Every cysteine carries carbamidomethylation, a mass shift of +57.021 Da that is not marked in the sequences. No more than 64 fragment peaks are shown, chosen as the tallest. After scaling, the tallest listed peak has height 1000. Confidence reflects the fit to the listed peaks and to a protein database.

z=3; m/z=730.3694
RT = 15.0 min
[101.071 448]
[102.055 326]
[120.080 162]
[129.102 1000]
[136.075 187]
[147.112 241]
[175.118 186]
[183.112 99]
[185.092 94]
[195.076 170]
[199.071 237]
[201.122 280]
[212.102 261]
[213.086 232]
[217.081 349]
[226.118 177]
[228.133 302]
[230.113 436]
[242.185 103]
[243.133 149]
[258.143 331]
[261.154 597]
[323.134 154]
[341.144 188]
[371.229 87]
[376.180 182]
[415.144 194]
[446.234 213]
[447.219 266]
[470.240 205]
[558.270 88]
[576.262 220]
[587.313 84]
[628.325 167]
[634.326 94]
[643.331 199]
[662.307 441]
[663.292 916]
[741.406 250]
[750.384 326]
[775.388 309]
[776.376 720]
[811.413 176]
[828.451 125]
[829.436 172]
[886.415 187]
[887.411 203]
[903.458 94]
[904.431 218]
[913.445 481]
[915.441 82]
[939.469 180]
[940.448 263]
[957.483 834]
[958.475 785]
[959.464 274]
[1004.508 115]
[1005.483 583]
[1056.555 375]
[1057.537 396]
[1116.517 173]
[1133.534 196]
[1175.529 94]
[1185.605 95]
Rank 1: KLEQELSEVQTQLSEAN[+0.9840]NK - 0.95
Molecular formula: C91H153N25O37
Calculated mass: 2188.0859 Da
Mass error: +0.2 ppm
Bond coverage: 16 of 18
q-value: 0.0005
Species: Dictyostelium discoideum
Residues whose order the peaks leave open: K1-L2, Q4-E5
Marked peaks: y1 at 147.112; y2 at 261.154; y3 at 376.180; y4 at 447.219; y5 at 576.262; y6 at 663.292; y7 at 776.376; y8 at 904.431; y9 at 1005.483; y10 at 1133.534; b2 at 242.185; b3 at 371.229; b5 at 628.325; b6 at 741.406; b7 at 828.451; b8 at 957.483; b9 at 1056.555; b11++ at 643.331; y1-H2O at 129.102; y8-H2O at 886.415; y8-NH3 at 887.411; y10-NH3 at 1116.517; y10-H2O++ at 558.270; b7-NH3 at 811.413; b8-H2O at 939.469; b8-NH3 at 940.448; b8-H2O++ at 470.240; b11-H2O++ at 634.326; int. LS-H2O at 183.112; int. SE-H2O at 199.071; int. LS at 201.122; int. QT-H2O at 212.102; int. SE at 217.081; int. VQ at 228.133; int. QT at 230.113; int. LE at 243.133; immonium Q at 101.071; immonium E at 102.055

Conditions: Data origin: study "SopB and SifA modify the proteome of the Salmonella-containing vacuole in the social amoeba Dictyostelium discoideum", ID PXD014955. Species in the dataset: Dictyostelium discoideum and Salmonella enterica subsp. enterica serovar Typhimurium str. 14028S. Recorded for this sample: fraction: gel slice 2. For digestion, trypsin was used. Measured on Q Exactive (HCD).